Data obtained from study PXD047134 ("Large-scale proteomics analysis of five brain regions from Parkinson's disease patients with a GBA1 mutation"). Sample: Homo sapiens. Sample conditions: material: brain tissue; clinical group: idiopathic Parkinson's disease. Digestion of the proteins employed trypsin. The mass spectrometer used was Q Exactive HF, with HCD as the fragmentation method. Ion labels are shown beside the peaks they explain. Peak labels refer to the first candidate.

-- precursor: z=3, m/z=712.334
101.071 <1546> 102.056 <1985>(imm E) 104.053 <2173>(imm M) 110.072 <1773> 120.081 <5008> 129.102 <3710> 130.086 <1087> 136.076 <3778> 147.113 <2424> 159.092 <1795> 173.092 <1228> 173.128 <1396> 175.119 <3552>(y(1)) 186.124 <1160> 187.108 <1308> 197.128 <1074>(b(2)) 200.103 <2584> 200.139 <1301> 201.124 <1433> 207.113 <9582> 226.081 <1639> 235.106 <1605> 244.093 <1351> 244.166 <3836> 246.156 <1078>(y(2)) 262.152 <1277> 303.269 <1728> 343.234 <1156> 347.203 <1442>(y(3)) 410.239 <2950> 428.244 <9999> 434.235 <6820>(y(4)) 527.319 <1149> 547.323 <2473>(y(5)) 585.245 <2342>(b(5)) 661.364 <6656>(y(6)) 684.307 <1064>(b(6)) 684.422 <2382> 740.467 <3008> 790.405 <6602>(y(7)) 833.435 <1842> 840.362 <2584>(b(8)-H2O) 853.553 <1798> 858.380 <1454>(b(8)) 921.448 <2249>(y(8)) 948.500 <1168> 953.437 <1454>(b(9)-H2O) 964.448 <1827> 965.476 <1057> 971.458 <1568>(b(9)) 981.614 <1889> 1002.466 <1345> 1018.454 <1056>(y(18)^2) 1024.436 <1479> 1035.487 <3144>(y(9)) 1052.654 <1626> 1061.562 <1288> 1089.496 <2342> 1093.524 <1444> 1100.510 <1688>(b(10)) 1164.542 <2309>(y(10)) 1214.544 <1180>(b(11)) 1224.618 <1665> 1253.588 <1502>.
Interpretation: VPNNC(cam)VSSIENMENISTAR (0.99)
PTMs: carbamidomethylation on C5 | Monoisotopic mass: 2133.9783 Da | Share of listed intensity explained: 37% | Cleavages seen: 15 of 18 | Measured neutral mass: 2133.980 Da | Residues the ladder does not order: N3-C5